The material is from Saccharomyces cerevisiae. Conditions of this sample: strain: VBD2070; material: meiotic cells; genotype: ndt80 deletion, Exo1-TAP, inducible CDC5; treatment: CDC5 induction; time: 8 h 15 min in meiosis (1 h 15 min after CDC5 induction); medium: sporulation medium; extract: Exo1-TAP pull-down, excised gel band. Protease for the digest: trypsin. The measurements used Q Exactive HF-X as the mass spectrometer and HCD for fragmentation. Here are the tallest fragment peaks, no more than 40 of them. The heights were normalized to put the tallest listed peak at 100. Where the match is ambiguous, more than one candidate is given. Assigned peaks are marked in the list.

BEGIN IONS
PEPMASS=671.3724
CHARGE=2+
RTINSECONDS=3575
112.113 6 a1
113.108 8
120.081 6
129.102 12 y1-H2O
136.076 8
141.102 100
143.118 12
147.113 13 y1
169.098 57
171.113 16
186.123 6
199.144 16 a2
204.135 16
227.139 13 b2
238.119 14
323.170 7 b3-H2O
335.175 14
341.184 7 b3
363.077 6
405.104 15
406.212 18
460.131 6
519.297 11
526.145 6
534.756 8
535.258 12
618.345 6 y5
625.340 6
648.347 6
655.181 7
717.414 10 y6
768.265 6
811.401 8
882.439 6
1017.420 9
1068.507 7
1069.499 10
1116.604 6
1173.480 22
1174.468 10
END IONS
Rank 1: [Delta:H(2)C(2)]-LSNANVVQETLK, tentative, 40%